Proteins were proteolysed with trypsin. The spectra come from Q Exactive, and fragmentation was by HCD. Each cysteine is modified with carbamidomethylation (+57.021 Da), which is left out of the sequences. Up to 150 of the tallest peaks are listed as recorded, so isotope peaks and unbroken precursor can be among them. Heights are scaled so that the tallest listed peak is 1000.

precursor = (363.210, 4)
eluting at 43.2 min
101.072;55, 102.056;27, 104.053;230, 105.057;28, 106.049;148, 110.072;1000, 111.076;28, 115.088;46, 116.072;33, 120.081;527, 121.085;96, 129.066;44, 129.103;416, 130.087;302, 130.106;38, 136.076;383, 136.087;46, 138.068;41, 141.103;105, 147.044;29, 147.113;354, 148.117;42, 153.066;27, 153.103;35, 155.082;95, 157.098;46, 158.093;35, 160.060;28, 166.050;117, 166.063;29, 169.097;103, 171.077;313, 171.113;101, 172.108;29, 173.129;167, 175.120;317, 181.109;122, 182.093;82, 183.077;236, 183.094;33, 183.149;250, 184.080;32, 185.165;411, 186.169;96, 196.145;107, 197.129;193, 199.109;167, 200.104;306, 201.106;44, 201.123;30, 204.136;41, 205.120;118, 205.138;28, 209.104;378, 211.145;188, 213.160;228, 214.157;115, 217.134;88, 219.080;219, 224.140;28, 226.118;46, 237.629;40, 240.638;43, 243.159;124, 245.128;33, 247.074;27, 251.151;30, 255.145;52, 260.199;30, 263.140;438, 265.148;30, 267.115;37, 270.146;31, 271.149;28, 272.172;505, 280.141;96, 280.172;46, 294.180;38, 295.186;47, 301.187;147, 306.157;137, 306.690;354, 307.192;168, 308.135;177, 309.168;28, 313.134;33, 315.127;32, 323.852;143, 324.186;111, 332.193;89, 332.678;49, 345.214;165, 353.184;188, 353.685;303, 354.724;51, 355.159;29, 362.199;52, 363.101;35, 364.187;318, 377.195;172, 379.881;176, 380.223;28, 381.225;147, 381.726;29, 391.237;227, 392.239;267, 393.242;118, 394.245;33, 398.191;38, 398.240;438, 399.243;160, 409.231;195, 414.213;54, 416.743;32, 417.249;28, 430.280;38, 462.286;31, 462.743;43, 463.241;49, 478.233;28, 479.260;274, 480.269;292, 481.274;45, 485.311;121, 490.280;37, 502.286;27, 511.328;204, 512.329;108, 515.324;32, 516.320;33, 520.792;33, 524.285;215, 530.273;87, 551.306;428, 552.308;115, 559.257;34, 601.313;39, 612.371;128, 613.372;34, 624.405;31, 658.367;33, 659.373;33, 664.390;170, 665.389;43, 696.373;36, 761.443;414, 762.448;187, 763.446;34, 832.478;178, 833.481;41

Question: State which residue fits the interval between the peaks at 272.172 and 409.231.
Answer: Observed 137.059, residue mass 137.059, matched to histidine (H).

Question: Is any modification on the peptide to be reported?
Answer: Negative.

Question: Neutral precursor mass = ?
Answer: Computed: 1448.811 Da. Method: (m/z − 1.00728) × 4.

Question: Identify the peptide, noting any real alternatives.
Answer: AQLPAHAPLAAHPR, 99%

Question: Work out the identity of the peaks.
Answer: imm H (110.072), y2 (272.172), y5 (551.306), y7 (761.443), y1 (175.120), b2 (200.104), y4 (480.269), b2-NH3 (183.077), y3 (409.231), y7 iso1 (762.448), y8 (832.478), y11 3+ (379.881), PAHA internal (377.195), y6 (664.390), y7 2+ (381.225), y9 3+ (323.852), PAH internal (306.157), y3 2+ (205.120), y5 iso1 (552.308), y9 3+ iso1 (324.186), AHA internal (280.141), b2-H2O (182.093), imm Q (101.072), y2-NH3 (255.145), y4-NH3 (463.241), y4 iso1 (481.274), b2 iso1 (201.106), y6 iso1 (665.389), y4 2+ (240.638), y8 iso1 (833.481), b6-NH3 (601.313), PLAAH internal (490.280), y1-NH3 (158.093), y7 iso2 (763.446), y10 2+ (520.792), b2-NH3 iso1 (184.080), y8 2+ (416.743), a2 (172.108), y7 2+ iso1 (381.726), imm H iso1 (111.076)

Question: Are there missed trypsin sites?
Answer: The peptide contains none.

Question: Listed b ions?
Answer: b2.

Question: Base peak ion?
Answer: m/z 110.072 is imm H: the immonium ion of histidine.

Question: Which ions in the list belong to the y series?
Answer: y1, y2, y3, y4, y5, y6, y7, y8, y9, y10 and y11.